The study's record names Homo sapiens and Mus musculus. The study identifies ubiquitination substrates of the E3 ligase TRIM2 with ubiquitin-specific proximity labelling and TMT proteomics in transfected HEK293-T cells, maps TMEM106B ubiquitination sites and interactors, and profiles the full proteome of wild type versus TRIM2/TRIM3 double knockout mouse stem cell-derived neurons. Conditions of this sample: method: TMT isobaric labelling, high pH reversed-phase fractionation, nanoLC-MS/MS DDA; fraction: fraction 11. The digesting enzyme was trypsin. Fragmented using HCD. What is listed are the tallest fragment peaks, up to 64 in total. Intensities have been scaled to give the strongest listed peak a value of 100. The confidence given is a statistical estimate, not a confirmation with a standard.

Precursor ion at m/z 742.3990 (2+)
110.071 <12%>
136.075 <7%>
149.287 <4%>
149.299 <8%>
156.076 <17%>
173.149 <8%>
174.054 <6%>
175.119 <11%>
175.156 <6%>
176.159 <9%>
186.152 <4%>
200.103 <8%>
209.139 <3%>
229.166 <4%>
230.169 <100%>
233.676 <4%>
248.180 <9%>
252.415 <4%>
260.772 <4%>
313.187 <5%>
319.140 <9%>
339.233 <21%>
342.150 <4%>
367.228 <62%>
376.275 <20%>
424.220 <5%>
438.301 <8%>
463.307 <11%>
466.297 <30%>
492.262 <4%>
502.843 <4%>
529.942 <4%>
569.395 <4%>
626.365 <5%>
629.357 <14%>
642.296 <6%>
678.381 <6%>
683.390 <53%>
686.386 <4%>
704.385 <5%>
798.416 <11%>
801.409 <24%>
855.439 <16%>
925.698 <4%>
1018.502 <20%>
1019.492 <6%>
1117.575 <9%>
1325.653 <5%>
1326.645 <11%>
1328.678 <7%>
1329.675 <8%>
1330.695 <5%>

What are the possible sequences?
[+229.1629]-HVYGN[+0.9840]GYSK[+229.1629]
Confidence in the match: confident
Close rivals: none in contention

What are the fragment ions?
  110.07 immonium H
  136.08 immonium Y
  230.17 intact tag
  339.23 a1
  367.23 b1
  376.28 y1
  438.30 a2
  463.31 y2
  466.30 b2
  626.37 y3
  629.36 b3
  683.39 y4
  686.39 b4
  798.42 y5
  801.41 b5
  855.44 y6
  1018.50 y7
  1117.58 y8

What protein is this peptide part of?
Nectin-1 (NECTIN1, Q15223, Homo sapiens), residues 394 to 402; it is shared, with other genes numbering 1.

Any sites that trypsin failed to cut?
The peptide contains none.

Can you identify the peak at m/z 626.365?
m/z 626.365 is y3: the last 3 residues (YSK), charge 1+.

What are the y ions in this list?
y1, y2, y3, y4, y5, y6, y7 and y8.